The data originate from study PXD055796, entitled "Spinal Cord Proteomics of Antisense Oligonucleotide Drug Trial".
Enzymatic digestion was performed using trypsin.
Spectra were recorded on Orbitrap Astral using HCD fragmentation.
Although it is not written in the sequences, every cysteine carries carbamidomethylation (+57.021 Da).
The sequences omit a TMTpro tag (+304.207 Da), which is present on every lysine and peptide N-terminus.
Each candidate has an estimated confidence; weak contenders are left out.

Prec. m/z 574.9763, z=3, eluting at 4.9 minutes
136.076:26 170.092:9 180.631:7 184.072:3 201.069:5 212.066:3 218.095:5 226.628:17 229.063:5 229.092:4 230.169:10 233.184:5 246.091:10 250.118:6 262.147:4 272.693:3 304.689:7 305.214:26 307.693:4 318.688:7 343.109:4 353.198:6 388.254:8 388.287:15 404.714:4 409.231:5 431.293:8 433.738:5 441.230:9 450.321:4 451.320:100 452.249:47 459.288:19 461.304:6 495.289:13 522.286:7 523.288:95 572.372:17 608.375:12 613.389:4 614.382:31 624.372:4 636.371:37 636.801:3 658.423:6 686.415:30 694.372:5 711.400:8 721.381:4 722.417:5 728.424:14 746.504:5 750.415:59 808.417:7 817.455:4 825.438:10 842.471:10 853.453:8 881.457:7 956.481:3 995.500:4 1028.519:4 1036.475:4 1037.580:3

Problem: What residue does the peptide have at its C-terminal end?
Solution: K = lysine.

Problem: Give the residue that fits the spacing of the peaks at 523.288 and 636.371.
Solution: It works out to 113.083, which fits leucine or isoleucine (L/I) (residue mass 113.084).

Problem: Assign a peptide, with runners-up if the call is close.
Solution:
  M(ox)ALNMNNYK | 99%

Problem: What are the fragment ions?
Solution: [(136.076, "Y immonium"), (218.095, "int(NM-CO)"), (229.092, "int(NN)"), (246.091, "int(NM)"), (305.214, "cleaved tag"), (307.693, "y2++"), (451.320, "y1+"), (452.249, "b1+"), (459.288, "b2-CH4SO+"), (495.289, "a2+"), (523.288, "b2+"), (572.372, "b3-CH4SO+"), (608.375, "a3+"), (614.382, "y2+"), (636.371, "b3+"), (686.415, "b4-CH4SO+"), (711.400, "y3-NH3+"), (722.417, "a4+"), (728.424, "y3+"), (750.415, "b4+"), (817.455, "b5-CH4SO+"), (825.438, "y4-NH3+"), (842.471, "y4+"), (853.453, "a5+"), (881.457, "b5+"), (956.481, "y5-NH3+"), (995.500, "b6+")]

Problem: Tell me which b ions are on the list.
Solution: b1, b2, b3, b4, b5 and b6.

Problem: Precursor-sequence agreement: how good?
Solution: -1.1 ppm, based on a calculated m/z of 574.9769.

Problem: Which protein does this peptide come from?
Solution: Isoform 2 of Nebulette (NEBL, O76041-2), residues 37 to 45.

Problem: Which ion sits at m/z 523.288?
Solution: The m/z 523.288 peak is b2+, meaning the first 2 residues (MA), charge 1+.